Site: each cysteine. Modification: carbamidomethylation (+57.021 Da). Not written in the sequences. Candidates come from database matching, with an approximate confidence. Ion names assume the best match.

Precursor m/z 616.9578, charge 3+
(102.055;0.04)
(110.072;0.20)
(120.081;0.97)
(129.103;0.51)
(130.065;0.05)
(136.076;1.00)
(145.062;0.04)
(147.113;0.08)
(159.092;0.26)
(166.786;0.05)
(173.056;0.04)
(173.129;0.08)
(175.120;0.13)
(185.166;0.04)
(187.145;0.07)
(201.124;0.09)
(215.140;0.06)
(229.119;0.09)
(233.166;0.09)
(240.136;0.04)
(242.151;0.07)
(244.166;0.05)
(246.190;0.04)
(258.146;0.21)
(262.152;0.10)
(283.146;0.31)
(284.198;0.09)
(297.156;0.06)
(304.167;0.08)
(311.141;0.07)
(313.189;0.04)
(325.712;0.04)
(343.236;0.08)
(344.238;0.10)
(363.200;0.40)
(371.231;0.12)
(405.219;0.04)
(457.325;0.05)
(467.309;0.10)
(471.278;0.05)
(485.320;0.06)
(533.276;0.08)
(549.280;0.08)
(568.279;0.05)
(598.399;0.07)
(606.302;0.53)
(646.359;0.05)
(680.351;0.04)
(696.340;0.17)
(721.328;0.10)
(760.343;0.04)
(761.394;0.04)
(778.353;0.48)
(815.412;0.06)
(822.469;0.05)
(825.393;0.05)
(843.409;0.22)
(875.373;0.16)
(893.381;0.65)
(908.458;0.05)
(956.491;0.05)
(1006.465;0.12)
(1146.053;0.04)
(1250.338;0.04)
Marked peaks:
y1: 175.120
y2: 262.152
y3: 363.200
y4: 549.280
y5: 606.302
y6: 721.328
y7: 778.353
y8: 893.381
y9: 1006.465
b2: 311.141
b4: 568.279
b5: 696.340
b6: 843.409
b7: 956.491
y7-18: 760.343
y8-18: 875.373
b6-18: 825.393
a2: 283.146
a6: 815.412
DG-28 internal: 145.062
DG internal: 173.056
LD-28 internal: 201.124
LD internal: 229.119
KE-18 internal: 240.136
KE internal: 258.146
FKEQ internal: 533.276
imm(E): 102.055
imm(F): 120.081
imm(Y): 136.076
imm(W): 159.092
What it could be:
* YFKEQFLDGDGWTSR - 99%
Molecular formula: C85H117N21O26
Precursor error: +2.0 ppm
Explained intensity: 71%
Species: Homo sapiens
Measured neutral mass: 1847.852 Da

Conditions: Sample from Homo sapiens. Sample details: clinical group: histologically normal; time: adult; material: B cells; extract: basic reversed-phase peptide fractionation; method: basic reversed-phase fractionation, LTQ Orbitrap Velos; fraction: 21. Precursors were fragmented using HCD.